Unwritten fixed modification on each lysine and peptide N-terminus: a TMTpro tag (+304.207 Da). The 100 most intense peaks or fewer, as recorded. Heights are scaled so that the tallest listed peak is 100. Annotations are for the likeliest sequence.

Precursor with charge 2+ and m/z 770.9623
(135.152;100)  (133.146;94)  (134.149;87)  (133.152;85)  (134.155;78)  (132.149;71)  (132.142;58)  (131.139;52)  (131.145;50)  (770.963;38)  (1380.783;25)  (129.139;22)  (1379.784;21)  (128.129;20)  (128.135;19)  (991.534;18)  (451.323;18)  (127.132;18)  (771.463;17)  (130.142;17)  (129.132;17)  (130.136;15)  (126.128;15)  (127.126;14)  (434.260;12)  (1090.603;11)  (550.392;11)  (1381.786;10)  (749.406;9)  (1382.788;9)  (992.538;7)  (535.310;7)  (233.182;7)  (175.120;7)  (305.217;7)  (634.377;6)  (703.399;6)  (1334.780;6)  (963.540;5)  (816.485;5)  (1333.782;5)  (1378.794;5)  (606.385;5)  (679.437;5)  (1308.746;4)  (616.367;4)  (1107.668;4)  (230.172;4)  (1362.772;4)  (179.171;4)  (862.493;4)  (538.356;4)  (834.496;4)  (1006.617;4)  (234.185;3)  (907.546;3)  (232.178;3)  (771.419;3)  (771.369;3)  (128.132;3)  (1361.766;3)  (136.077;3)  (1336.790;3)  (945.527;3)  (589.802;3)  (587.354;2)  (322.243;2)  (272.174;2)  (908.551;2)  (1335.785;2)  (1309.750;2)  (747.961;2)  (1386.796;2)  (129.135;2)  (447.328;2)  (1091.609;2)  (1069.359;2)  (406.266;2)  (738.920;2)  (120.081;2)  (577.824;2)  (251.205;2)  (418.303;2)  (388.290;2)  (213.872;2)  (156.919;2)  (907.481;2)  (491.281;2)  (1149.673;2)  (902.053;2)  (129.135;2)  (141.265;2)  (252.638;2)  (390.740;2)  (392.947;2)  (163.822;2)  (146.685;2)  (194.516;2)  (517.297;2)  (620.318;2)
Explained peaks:
| m/z | ion |
|---|---|
| 451.323 | y1 +K |
| 550.392 | y2 +V |
| 679.437 | y3 +E |
| 907.546 | y5 +EV |
| 1006.617 | y6 +V |
| 1107.668 | y7 +T |
| 434.260 | b1 +E |
| 535.310 | b2 +T |
| 634.377 | b3 +V |
| 862.493 | b5 +EV |
| 991.534 | b6 +E |
| 1090.603 | b7 +V |
| 517.297 | b2-H2O |
| 616.367 | b3-H2O |
| 406.266 | a1 |
| 606.385 | a3 |
| 834.496 | a5 |
| 963.540 | a6 |
| 770.963 | p++ |
| 305.217 | intact tag |
| 126.128 | tag reporter |
| 127.126 | tag reporter |
| 127.132 | tag reporter |
| 128.129 | tag reporter |
| 128.132 | tag reporter |
| 128.135 | tag reporter |
| 129.132 | tag reporter |
| 129.135 | tag reporter |
| 129.135 | tag reporter |
| 129.139 | tag reporter |
| 130.136 | tag reporter |
| 130.142 | tag reporter |
| 131.139 | tag reporter |
| 131.145 | tag reporter |
| 132.142 | tag reporter |
| 132.149 | tag reporter |
| 133.146 | tag reporter |
| 133.152 | tag reporter |
| 134.149 | tag reporter |
| 134.155 | tag reporter |
| 135.152 | tag reporter |
| 771.463 | p++ M+1 |
| 908.551 | y5 M+1 |
| 992.538 | b6 M+1 |
| 1091.609 | b7 M+1 |
Putative IDs:
1) ETVEVEVK	likely, 70%

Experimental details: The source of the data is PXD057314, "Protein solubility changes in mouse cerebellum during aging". Organism of origin: Mus musculus. Experimental condition: run type: fraction series; material: cerebellum; fraction: 64. The digestion used trypsin. Fragmentation by HCD; spectra measured on Orbitrap Exploris 480.